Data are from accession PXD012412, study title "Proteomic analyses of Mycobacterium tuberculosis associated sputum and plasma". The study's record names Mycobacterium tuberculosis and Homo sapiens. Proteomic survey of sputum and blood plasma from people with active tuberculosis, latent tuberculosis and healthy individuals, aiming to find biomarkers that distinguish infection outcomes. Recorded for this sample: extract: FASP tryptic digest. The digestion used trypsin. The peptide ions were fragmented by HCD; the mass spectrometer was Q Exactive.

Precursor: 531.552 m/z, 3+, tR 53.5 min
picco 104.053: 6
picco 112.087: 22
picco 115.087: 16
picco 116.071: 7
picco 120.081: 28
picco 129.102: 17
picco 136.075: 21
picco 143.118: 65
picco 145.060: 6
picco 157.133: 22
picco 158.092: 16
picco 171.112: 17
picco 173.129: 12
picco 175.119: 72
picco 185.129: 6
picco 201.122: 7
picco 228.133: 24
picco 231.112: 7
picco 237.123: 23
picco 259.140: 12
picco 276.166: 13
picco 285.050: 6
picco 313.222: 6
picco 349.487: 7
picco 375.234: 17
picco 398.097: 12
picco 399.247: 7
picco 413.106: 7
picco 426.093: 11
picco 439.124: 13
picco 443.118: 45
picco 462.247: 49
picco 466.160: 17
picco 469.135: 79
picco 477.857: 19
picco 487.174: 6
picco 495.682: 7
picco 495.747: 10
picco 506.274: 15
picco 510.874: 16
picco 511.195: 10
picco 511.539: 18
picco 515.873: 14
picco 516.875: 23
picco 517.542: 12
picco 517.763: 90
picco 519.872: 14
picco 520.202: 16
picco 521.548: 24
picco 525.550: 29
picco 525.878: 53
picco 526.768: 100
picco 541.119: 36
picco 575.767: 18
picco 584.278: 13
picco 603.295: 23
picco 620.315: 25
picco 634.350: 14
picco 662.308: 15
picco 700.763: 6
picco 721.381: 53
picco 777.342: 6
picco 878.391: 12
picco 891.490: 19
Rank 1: SGNEDEFRNMVTR + a calcium ion in place of two protons (+37.947 Da) (site open)
Confidence: 90%
Next best: none found
Neutral mass: 1591.634 Da
Labelled peaks:
  104.053 immonium M
  112.087 immonium R-NH3
  120.081 immonium F
  145.060 b2
  158.092 y1-NH3
  173.129 internal VT-CO
  175.119 y1
  201.122 internal VT
  259.140 y2-NH3
  276.166 y2
  375.234 y3
  398.097 a4
  426.093 b4
  462.247 y7(2+)
  487.174 b8(2+)
  506.274 y4
  517.763 y8-H2O(2+)
  525.550 precursor-H2O(3+)
  525.878 precursor-NH3(3+)
  526.768 y8(2+)
  541.119 b5
  575.767 y9-NH3(2+)
  584.278 y9(2+)
  603.295 y5-NH3
  620.315 y5
  700.763 b12-H2O(2+)